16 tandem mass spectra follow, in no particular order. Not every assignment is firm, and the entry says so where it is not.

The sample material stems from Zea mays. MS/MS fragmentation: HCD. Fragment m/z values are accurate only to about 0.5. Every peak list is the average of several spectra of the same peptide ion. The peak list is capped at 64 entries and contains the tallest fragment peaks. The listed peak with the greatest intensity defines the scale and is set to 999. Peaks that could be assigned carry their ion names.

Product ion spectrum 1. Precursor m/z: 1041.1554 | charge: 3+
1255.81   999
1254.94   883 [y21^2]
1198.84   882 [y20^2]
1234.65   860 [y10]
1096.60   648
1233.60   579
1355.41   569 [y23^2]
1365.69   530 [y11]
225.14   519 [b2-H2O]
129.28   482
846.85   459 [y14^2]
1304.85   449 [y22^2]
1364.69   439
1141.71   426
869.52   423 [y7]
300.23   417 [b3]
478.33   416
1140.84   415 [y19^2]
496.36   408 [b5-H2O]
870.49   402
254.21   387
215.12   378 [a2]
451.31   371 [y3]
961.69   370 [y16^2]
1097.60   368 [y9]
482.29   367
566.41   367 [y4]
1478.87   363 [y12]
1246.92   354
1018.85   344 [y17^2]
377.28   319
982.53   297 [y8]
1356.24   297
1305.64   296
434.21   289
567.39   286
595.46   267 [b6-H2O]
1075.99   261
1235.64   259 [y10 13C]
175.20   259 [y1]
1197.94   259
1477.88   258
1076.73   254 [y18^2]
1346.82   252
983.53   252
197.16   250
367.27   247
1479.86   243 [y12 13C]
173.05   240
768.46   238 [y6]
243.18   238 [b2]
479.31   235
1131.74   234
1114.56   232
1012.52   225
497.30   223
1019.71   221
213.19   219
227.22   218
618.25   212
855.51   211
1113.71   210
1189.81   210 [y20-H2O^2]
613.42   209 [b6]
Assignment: ELGLTVLDEDDNDTLLMHN(+0.98)ITSDDIYR
Confidence: probable, 90%
Also possible: ELGLTVLDEDDN(+0.98)DTLLMHNITSDDIYR [unlikely, 10%]
The site of the modification is ambiguous.

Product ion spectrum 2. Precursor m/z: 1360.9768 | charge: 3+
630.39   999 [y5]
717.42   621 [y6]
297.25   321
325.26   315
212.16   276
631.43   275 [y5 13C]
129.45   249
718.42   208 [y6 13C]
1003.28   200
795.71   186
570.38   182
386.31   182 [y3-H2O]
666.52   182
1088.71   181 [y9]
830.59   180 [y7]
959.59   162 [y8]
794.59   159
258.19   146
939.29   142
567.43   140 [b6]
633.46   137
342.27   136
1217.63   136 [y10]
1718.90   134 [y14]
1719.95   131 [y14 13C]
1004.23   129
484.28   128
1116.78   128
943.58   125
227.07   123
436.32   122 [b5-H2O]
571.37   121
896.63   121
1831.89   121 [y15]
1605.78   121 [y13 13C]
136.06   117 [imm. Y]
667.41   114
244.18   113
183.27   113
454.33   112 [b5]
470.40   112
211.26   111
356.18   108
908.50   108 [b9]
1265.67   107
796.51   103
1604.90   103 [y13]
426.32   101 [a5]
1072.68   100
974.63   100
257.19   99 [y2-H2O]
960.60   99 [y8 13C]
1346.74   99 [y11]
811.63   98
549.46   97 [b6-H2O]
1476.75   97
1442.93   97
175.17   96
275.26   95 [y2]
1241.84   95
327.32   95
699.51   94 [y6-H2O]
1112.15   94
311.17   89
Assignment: ELPGGLPLMKPEDYQYFGTLLNEEEEEELSPEEQK
Confidence: probable, 90%

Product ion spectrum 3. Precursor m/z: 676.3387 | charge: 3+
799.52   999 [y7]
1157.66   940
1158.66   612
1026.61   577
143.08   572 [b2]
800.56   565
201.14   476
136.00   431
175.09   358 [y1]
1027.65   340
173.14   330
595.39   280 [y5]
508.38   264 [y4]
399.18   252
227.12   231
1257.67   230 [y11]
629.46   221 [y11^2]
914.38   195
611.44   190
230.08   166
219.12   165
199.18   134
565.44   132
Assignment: AAVEGNDLVMN(+0.98)LGFSHPVR
Confidence: likely, 80%
Also possible: AAVEGN(+0.98)DLVMNLGFSHPVR [unlikely, 20%]
The site of the modification is ambiguous.

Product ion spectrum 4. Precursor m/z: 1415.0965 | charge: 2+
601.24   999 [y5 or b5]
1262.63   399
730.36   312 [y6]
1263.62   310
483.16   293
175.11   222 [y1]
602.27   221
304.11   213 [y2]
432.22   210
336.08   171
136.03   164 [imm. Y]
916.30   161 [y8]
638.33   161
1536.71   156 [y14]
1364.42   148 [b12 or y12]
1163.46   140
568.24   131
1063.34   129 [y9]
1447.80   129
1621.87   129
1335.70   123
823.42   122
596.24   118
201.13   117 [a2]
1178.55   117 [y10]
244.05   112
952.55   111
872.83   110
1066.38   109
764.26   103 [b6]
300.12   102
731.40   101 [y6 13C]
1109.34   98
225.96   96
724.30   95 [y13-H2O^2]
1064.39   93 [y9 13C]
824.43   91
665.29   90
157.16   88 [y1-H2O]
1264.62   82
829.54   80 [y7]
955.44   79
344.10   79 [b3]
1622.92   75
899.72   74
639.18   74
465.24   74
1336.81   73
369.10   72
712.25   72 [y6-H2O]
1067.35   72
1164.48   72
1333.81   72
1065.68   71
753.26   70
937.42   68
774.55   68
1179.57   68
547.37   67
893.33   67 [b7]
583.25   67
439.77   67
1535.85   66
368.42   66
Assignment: DLDQEYEGN(+0.98)VEATGEDFSVEPAEER
Confidence: probable, 90%
Also possible: DLDQ(+0.98)EYEGNVEATGEDFSVEPAEER [unlikely, 10%]
The site of the modification is ambiguous.

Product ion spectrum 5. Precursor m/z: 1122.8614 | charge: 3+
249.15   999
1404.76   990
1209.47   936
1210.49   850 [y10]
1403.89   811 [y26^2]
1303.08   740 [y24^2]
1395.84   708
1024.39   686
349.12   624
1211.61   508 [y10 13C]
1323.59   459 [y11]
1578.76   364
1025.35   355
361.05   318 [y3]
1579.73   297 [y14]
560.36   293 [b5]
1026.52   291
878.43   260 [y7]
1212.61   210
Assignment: AIYIVSDGTGWTAEHSVNAALGQFEN(+0.98)C(+57.02)LADR
Confidence: probable, 85%
Also possible: AIYIVSDGTGWTAEHSVNAALGQ(+0.98)FENC(+57.02)LADR [unlikely, 5%]
The site of the modification is ambiguous.

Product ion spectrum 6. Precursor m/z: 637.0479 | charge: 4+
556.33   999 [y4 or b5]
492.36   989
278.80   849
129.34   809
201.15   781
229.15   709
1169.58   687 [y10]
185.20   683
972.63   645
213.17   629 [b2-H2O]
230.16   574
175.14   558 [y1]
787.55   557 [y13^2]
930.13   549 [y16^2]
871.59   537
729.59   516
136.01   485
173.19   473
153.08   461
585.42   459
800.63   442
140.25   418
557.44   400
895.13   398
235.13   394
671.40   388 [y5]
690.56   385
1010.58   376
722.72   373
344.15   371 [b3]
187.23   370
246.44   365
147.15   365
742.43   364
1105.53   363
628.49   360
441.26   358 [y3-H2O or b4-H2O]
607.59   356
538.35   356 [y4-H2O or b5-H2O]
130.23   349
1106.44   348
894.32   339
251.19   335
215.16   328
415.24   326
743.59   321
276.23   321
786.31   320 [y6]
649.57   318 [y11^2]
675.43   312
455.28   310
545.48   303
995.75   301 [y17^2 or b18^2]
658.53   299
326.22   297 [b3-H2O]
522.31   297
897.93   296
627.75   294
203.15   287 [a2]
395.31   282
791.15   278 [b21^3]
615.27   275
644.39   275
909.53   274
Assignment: ETIDPMATIEFKPNTADDPHM(+15.99)R
Confidence: confident, 99%

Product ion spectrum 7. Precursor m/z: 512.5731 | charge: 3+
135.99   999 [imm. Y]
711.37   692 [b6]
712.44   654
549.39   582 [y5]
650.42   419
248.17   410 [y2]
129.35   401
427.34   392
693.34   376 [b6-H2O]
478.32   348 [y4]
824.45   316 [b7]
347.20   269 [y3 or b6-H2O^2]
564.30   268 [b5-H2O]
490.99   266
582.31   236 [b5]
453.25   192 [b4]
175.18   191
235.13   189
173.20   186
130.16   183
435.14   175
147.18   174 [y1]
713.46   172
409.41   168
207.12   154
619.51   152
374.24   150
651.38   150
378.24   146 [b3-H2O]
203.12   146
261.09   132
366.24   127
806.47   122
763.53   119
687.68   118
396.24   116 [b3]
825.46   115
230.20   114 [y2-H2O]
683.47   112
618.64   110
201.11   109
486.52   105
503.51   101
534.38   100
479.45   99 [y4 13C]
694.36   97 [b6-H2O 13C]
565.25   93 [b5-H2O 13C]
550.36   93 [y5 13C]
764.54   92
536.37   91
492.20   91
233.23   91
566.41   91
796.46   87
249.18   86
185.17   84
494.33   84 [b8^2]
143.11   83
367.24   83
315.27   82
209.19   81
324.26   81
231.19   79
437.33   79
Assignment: EEHGEEIYAMVTK
Confidence: confident, 99%

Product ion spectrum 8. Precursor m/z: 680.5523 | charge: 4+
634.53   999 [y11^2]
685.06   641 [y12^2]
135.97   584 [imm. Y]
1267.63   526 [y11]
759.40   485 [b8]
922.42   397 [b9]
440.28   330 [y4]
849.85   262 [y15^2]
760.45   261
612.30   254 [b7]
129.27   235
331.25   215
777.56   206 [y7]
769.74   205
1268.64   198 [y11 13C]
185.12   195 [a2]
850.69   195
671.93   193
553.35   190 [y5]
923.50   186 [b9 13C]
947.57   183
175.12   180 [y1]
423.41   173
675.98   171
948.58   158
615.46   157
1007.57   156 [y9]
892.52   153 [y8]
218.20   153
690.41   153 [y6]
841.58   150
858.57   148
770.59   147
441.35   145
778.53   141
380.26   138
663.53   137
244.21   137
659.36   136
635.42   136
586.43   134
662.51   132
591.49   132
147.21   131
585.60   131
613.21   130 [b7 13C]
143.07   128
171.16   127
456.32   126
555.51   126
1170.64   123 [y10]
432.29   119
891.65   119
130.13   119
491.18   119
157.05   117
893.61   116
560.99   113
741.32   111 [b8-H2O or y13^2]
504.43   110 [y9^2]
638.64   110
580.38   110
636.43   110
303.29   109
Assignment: DPGGEVGM(+15.99)YVC(+57.02)GITPYDDSHIGHAR
Confidence: confident, 98%

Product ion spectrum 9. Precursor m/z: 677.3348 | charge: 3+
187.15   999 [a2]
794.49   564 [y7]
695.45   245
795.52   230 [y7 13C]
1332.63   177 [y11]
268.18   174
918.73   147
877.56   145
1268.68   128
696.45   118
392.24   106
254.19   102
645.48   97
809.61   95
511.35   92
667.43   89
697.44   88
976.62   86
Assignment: DVVATIVYEVM(+15.99)PNPSDHK
Confidence: possible, 60%

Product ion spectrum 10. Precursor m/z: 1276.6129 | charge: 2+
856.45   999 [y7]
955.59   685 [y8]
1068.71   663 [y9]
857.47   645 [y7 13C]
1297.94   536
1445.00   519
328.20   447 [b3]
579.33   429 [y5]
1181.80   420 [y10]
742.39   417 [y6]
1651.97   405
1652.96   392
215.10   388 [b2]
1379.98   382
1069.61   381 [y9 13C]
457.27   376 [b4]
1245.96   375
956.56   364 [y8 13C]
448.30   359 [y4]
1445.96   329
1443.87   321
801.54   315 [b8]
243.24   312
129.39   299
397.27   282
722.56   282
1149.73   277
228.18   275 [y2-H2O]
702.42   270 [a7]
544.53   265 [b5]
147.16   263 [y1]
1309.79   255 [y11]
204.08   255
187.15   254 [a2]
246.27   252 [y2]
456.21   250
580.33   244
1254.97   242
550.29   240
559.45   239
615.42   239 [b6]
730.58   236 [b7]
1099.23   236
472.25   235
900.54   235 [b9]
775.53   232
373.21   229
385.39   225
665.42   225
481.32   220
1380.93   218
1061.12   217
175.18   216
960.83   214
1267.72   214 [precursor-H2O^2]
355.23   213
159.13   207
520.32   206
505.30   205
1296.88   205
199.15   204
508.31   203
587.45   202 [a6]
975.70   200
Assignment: DVLESADAVN(+0.98)NNQLLVNYMSDVK
Confidence: unlikely, 35%
Also possible: DVLESADAVNNN(+0.98)QLLVNYMSDVK [unlikely, 30%]; DVLESADAVNN(+0.98)NQLLVNYMSDVK [unlikely, 25%]
The site of the modification is ambiguous.

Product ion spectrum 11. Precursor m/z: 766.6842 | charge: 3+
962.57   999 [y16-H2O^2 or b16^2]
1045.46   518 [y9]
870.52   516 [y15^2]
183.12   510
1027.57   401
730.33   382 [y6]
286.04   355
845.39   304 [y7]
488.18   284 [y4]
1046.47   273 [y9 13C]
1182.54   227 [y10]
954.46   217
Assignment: EVQW(+15.99)EADQNHSLDELNAQR
Confidence: probable, 90%

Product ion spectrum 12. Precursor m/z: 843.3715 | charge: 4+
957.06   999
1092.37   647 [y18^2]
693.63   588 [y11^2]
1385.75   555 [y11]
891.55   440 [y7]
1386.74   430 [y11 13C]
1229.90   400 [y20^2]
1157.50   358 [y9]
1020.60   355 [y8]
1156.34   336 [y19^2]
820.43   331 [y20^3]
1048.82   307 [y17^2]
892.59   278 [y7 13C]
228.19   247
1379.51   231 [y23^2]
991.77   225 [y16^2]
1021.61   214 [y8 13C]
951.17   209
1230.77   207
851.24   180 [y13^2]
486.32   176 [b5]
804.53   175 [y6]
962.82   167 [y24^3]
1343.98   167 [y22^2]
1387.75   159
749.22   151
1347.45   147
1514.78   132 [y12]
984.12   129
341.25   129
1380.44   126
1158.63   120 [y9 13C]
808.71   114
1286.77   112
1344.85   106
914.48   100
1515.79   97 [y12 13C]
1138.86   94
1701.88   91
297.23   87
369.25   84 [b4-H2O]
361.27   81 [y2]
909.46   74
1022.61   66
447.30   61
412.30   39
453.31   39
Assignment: DGDVVQADIM(+15.99)QSNSGHWEPMHESWGSIWR
Confidence: confident, 99%

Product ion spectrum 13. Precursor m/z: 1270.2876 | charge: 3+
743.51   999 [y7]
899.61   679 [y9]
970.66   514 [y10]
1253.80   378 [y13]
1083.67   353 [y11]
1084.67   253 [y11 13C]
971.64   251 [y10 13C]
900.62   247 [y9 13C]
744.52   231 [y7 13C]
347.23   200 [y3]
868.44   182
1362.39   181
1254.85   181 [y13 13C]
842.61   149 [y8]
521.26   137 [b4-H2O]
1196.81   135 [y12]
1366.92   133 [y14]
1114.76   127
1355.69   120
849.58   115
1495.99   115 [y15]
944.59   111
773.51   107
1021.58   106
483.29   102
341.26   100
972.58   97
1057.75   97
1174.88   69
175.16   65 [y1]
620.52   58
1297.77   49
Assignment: EDMYMM(+15.99)SIAPENAPSKPEYLEIGIIAGVPVSIN(+0.98)GR
Confidence: possible, 50%
Also possible: EDMYM(+15.99)MSIAPENAPSKPEYLEIGIIAGVPVSIN(+0.98)GR [unlikely, 35%]
The site of the modification is ambiguous.

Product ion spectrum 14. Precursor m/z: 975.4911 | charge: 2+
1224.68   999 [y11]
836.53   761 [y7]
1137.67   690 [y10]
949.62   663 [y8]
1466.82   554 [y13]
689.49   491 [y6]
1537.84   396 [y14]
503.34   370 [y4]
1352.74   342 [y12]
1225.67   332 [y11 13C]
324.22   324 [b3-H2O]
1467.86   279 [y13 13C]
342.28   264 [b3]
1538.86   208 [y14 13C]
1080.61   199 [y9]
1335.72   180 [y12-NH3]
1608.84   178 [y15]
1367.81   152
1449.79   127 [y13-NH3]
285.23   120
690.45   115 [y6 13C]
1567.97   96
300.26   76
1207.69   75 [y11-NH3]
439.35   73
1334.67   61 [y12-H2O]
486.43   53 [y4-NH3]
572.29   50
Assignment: EVLAANQSGMIFSVVDNR
Confidence: confident, 99%

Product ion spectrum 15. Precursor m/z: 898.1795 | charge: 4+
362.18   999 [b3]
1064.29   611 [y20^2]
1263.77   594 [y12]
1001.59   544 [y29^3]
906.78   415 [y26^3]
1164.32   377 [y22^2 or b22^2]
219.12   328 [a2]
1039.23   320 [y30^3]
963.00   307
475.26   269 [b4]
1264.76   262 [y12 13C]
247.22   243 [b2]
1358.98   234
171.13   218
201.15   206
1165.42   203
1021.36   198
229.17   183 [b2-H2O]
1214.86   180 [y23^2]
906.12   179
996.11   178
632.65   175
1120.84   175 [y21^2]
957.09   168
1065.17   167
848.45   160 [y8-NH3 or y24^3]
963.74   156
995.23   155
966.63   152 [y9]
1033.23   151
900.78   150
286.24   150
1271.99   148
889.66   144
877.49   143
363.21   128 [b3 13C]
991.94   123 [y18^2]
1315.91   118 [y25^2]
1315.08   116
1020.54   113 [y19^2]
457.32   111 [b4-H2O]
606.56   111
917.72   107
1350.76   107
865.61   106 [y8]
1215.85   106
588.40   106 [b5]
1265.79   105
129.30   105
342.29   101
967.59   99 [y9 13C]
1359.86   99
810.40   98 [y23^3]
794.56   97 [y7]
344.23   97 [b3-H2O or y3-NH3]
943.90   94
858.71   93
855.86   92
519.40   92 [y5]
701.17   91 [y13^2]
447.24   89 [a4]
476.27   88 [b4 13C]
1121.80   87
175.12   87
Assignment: DMDLLDGLSSN(+0.98)TSISGHENTTHPSITAFQSATLK
Confidence: probable, 90%
Also possible: DMDLLDGLSSNTSISGHEN(+0.98)TTHPSITAFQSATLK [unlikely, 10%]
The site of the modification is ambiguous.

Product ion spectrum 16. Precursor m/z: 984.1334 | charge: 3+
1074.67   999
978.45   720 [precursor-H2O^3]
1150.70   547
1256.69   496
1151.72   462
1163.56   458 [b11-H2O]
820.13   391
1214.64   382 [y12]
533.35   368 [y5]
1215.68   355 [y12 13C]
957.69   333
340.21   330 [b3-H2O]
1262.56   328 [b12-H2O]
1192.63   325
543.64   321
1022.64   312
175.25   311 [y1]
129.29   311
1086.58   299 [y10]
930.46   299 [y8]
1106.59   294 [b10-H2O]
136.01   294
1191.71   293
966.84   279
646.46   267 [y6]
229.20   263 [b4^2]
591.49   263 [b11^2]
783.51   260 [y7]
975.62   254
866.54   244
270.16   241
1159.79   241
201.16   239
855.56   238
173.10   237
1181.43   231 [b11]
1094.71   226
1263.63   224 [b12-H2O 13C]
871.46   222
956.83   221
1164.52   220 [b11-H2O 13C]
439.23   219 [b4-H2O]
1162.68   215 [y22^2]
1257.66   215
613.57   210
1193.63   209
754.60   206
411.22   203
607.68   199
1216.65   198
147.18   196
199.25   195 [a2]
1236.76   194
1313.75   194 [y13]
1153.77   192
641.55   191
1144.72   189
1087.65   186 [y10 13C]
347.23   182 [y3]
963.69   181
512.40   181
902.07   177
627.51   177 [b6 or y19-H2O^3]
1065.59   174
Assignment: EPMVIGHEC(+57.02)AGVVEEVGAGVM(+15.99)HLSVGDR
Confidence: probable, 90%